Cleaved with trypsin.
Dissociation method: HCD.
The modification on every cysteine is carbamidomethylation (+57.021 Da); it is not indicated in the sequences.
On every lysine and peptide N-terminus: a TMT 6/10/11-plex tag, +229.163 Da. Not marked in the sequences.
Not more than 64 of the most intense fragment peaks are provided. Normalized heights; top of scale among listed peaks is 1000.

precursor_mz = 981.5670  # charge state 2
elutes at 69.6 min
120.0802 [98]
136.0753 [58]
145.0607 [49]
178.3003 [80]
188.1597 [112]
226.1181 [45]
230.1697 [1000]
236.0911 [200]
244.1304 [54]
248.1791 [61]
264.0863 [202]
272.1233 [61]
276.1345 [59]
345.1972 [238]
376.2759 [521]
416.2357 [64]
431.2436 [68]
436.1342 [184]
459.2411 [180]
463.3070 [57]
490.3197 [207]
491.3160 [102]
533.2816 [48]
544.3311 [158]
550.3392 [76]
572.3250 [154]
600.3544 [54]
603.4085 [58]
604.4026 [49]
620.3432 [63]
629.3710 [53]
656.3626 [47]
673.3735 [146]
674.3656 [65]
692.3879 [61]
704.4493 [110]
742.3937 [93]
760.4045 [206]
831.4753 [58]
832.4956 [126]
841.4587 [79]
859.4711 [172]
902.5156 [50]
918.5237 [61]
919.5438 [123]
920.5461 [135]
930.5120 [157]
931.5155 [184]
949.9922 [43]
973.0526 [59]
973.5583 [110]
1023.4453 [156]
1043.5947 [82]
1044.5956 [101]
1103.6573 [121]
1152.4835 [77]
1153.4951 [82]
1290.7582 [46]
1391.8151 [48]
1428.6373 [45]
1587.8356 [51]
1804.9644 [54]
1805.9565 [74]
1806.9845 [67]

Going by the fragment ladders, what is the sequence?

The uncharged mass of the precursor at m/z 981.5670 (2+) is 1961.119 Da.

y-ion ladder, read starting at the C-terminus, from H2O plus a proton (19.018):
y1 376.2759: +357.2581 = K(+229.16)
y2 490.3197: +114.0438 = N
y3 603.4085: +113.0888 = L/I
y4 704.4493: +101.0408 = T
y6 919.5438: +215.0945 = possibly N + T, or Q + S
y8 1103.6573: +184.1135 = possibly A + L/I
MH+ exceeds the last y ion by 858.47, corresponding to a gap of unknown composition

b ladder, starting at 1.007 for a proton, read from the N-terminus:
b1 345.1972: +344.1899 = D with the terminal +229.16
b2 459.2411: +114.0439 = N
b3 572.3250: +113.0839 = L/I
b4 673.3735: +101.0485 = T
b5 760.4045: +87.0310 = S
b6 859.4711: +99.0666 = V
b7 930.5120: +71.0409 = A
b8 1043.5947: +113.0827 = L/I

Reading, N- to C-terminus: DNLTSVAL{215.0945}TLNK (unresolved stretches are given as masses). Any L could be I.

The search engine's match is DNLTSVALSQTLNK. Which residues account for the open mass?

- SQ: calculated 215.091, observed 215.0945
The whole peptide comes to 1961.120 Da, against 1961.119 measured.

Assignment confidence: firm, 99%
Fragment matches: y1+ +K 376.2759 | y2+ +N 490.3197 | y3+ +L 603.4085 | y4+ +T 704.4493 | y6+ +SQ 919.5438 | y8+ +AL 1103.6573 | b1+ +D 345.1972 | b2+ +N 459.2411 | b3+ +L 572.3250 | b4+ +T 673.3735 | b5+ +S 760.4045 | b6+ +V 859.4711 | b7+ +A 930.5120 | b8+ +L 1043.5947 | y6-NH3+ 902.5156 | b5-H2O+ 742.3937 | b6-H2O+ 841.4587 | a2+ 431.2436 | a3+ 544.3311 | a6+ 831.4753 | p-NH3++ 973.0526 | whole tag 230.1697 | y6+ isotope 920.5461 | b7+ isotope 931.5155 | p-NH3++ isotope 973.5583 | b8+ isotope 1044.5956